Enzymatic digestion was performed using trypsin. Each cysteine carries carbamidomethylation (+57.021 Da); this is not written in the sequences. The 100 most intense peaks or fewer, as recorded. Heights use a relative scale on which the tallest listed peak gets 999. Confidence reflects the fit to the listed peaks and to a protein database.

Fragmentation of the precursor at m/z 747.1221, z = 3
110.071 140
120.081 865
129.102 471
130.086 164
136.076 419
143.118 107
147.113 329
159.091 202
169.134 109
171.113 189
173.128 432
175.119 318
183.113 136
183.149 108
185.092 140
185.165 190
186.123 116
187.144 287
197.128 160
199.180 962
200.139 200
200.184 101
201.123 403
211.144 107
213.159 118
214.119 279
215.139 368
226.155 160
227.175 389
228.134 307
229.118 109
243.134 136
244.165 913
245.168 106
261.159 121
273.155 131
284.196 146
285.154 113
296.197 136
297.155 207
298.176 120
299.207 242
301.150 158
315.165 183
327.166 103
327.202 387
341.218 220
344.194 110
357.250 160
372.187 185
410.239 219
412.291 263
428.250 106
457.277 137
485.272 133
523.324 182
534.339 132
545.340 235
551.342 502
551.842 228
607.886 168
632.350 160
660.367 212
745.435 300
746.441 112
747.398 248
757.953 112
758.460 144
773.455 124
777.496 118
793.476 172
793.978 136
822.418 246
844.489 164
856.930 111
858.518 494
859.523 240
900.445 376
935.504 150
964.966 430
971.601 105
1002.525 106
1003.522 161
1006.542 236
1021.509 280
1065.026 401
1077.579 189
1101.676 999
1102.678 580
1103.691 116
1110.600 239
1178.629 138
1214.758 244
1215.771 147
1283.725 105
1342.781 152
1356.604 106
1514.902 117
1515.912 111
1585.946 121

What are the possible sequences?
LLGGVTIASGGVLPNIHAVLLPK
Estimated confidence: almost certain

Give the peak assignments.
1101.676 y10, 199.180 a2, 244.165 y2, 1102.678 y10 13C, 551.342 y10^2, 129.102 y1-18, 227.175 b2, 327.202 internal LGGV, 147.113 y1, 228.134 internal LGG, 214.119 internal GGV, 1214.758 y11, 551.842 y10^2 13C, 341.218 b4, 315.165 internal GGVT, 523.324 b6-18, 793.476 y16^2, 607.886 y11^2, 130.086 y1-17, 632.350 internal PNIHAV, 357.250 y3, 226.155 y2-18, 301.150 internal SGGV, 1215.771 y11 13C, 284.196 b3, 758.460 y15^2 13C, 110.071 immonium H, 793.978 y16^2 13C, 1585.946 y16, 777.496 y7, 1514.902 y15, 1103.691 y10 13C2, 757.953 y15^2, 1515.912 y15 13C, 245.168 y2 13C, 200.184 a2 13C

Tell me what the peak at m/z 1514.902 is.
m/z 1514.902 is y15: the last 15 residues (SGGVLPNIHAVLLPK), charge 1+.

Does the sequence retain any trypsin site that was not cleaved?
None were missed.

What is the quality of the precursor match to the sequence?
m/z calculated: 747.1227. Resulting error: -0.8 ppm.